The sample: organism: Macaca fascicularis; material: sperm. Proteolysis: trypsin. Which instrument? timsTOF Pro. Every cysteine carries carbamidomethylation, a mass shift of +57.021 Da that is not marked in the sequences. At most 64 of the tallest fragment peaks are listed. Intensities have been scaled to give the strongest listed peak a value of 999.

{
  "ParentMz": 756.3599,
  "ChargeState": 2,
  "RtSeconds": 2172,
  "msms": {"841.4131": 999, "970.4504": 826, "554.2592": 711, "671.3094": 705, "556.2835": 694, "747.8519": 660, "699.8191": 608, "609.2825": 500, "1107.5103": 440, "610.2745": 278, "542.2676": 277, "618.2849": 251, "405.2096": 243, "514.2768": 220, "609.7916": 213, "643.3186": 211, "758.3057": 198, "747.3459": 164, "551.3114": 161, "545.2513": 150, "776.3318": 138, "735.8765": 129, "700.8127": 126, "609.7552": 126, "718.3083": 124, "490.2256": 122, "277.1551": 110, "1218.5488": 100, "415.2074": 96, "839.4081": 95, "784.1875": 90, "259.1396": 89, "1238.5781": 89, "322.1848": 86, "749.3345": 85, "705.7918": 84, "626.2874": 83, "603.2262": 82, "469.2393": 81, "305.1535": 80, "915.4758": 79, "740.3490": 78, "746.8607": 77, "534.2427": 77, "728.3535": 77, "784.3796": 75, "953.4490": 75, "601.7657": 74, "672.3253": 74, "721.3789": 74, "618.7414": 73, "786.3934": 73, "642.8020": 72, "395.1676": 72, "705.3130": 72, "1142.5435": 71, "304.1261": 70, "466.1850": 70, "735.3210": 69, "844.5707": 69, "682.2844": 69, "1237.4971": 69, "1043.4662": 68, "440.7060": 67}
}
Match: IYQHEGIN[Deamidated]SFFR
P(correct): 98%
Formula: C70H98N18O20 | Monoisotopic mass: 1510.7205 Da | Precursor mass error: -10.1 ppm | Explained intensity: 63% | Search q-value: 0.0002 | Measured neutral mass: 1510.705 Da | Residues whose order the peaks leave open: G6-I7, F11-R12
Labelled peaks: 259.1396: b2-H2O | 277.1551: b2 | 322.1848: y2 | 405.2096: b3 | 542.2676: b4 | 545.2513: y9-H2O^2+ | 554.2592: y9^2+ | 556.2835: y4 | 609.2825: y10-H2O^2+ | 618.2849: y10^2+ | 643.3186: a5 | 671.3094: b5 | 699.8191: y11^2+ | 747.8519: precursor-NH3^2+ | 841.4131: b7 | 970.4504: y8 | 1043.4662: b9 | 1107.5103: y9 | 1218.5488: y10-NH3